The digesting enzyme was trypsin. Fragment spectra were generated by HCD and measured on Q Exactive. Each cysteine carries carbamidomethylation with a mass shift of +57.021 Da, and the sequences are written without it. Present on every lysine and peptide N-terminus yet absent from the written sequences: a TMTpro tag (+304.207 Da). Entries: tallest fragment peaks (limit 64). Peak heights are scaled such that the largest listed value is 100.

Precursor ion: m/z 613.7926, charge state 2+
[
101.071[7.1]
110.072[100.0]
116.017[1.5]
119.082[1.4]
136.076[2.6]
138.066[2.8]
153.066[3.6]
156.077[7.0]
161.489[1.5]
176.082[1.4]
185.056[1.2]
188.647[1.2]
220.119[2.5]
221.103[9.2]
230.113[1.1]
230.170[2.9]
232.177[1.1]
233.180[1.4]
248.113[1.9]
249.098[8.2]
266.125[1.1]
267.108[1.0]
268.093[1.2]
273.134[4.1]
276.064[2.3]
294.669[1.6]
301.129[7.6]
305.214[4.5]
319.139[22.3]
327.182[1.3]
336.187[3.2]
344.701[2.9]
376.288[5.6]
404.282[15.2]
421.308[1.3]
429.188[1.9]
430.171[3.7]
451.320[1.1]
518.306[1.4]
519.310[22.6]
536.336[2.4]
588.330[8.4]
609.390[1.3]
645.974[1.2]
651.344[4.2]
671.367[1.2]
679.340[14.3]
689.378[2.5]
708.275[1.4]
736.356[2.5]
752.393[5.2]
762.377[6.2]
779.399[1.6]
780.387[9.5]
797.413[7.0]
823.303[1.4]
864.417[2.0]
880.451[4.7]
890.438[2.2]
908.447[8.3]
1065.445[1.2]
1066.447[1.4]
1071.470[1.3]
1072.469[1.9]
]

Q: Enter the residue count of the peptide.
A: Number of residues: 7.

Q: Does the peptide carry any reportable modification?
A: No, none.

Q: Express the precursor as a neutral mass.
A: It comes to 1225.571 Da, via (m/z − 1.00728) × 2.

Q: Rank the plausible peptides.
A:
1. VDCTQHY (95%)

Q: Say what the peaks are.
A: [(319.14, "y(2)"), (708.28, "y(5)"), (823.30, "y(6)"), (404.28, "b(1)"), (519.31, "b(2)"), (679.34, "b(3)"), (780.39, "b(4)"), (908.45, "b(5)"), (301.13, "y(2)-H2O"), (429.19, "y(3)-H2O"), (430.17, "y(3)-NH3"), (762.38, "b(4)-H2O"), (890.44, "b(5)-H2O"), (376.29, "a(1)"), (651.34, "a(3)"), (752.39, "a(4)"), (880.45, "a(5)"), (230.11, "int(TQ)"), (266.13, "int(QH)"), (276.06, "int(DC)"), (101.07, "immonium Q"), (110.07, "immonium H"), (136.08, "immonium Y"), (305.21, "whole tag")]

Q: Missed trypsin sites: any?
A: No.